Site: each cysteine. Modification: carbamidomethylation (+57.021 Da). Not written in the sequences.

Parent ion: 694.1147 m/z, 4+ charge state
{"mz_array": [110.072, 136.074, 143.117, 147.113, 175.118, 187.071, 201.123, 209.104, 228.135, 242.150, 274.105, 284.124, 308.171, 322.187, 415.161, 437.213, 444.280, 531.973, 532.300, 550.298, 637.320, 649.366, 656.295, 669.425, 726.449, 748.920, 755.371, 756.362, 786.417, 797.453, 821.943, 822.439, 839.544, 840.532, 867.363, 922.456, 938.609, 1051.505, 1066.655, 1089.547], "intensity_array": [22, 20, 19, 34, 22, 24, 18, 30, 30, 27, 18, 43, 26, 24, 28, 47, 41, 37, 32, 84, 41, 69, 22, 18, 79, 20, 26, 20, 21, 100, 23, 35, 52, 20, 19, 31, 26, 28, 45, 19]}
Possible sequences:
#1 AHVEIVTDGEEPADMIQVLGPKPSLK (near certain, 99%)
Error: -2.6 ppm
Matched intensity: 73%
Cleavages seen: 16 of 25
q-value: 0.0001
Taxon: Bos taurus
Peak annotations:
110.07,Imm-H
147.11,y1
187.07,internal GE
201.12,internal VT
209.10,b2
228.14,internal QV
242.15,internal IQ
274.11,internal TDG
284.12,internal PAD
308.17,b3
415.16,internal PADM
437.21,b4
444.28,y4
531.97,y15^3
550.30,b5
649.37,b6
669.43,y6
726.45,y7
748.92,y14^2
797.45,y15^2
839.54,y8
922.46,b9
938.61,y9
1051.51,b10
1066.66,y10

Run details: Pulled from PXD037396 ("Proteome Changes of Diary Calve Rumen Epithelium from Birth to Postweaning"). Organism(s): Bos taurus. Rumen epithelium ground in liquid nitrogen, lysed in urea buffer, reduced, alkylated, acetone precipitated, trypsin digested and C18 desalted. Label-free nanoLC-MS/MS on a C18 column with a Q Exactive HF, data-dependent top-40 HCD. Experimental condition: strain: Holstein; material: rumen epithelium. The peptides result from digestion with trypsin. Acquisition: HCD on Q Exactive HF.